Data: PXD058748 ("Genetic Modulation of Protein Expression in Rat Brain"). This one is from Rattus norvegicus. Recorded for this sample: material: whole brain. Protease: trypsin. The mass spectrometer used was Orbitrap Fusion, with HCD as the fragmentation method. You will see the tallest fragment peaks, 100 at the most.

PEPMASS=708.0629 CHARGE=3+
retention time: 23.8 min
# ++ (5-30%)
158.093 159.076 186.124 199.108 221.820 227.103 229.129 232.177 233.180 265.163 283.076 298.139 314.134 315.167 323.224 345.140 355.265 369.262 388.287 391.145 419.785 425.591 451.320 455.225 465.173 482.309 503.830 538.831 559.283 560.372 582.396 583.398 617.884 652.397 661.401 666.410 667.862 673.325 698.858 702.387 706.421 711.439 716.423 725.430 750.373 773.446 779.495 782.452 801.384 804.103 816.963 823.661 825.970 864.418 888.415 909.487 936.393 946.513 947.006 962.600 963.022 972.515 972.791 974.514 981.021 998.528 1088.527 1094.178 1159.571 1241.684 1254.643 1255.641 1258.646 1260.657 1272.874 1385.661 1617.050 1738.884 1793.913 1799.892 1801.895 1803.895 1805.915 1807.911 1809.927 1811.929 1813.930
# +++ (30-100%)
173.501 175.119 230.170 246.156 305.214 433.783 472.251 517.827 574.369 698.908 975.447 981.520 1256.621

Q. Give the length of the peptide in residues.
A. The peptide has 14 residues.

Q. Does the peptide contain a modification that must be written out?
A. Yes, modified as follows: a TMTpro tag on the N-terminus and a TMTpro tag on K1.

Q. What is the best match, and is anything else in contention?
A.
1. [+304.2071]-K[+304.2071]EPAISSQNSPEAR, probability 0.99

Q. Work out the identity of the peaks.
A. 158.093 y(1)-NH3 | 175.119 y(1) | 199.108 int(EP-CO) | 227.103 int(EP) | 229.129 y(2)-NH3 | 246.156 y(2) | 298.139 int(EPA) | 305.214 whole tag | 314.134 int(SPE) | 369.262 b(1) 2+ | 433.783 b(2) 2+ | 455.225 y(4)-NH3 | 472.251 y(4) | 482.309 b(3) 2+ | 517.827 b(4) 2+ | 559.283 y(5) | 574.369 b(5) 2+ | 617.884 b(6) 2+ | 652.397 b(7)-H2O 2+ | 661.401 b(7) 2+ | 673.325 y(6) | 702.387 prec-NH3 3+ | 716.423 b(8)-H2O 2+ | 725.430 b(8) 2+ | 773.446 b(9)-H2O 2+ | 782.452 b(9) 2+ | 801.384 y(7) | 816.963 b(10)-H2O 2+ | 825.970 b(10) 2+ | 888.415 y(8) | 975.447 y(9) | 1088.527 y(10) | 1159.571 y(11) | 1256.621 y(12) | 1385.661 y(13)

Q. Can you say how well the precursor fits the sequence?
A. The m/z should be 708.0631 in theory, so the error is -0.3 ppm.

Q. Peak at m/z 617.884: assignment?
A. The peak at m/z 617.884 is assigned to b(6) 2+, which represents the first 6 residues (KEPAIS), charge 2+.